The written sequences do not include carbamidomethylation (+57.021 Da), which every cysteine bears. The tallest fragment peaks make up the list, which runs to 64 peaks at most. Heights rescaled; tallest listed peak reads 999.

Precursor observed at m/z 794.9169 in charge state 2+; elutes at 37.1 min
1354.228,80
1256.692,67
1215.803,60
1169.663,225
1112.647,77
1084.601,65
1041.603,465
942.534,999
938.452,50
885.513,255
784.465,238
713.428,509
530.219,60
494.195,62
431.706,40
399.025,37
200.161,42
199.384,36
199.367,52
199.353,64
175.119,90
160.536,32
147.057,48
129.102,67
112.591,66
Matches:
* SSTGSGAVGTAPSVGVVR | very high, 99%
Mods: none | Chemical formula: C65H113N21O25 | Calculated monoisotopic mass: 1587.8216 Da | Share of listed intensity explained: 79% | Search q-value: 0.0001
What each peak is: 175.119 -> y1, 530.219 -> b7-H2O, 713.428 -> y7, 784.465 -> y8, 885.513 -> y9, 942.534 -> y10, 1041.603 -> y11, 1112.647 -> y12, 1169.663 -> y13, 1256.692 -> y14

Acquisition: Sample origin: Schistosoma mansoni. The sample: material: esophageal fragment of adult worm; time: adult, 45 days after mouse infection. Digested with trypsin. Measured on Q Exactive HF.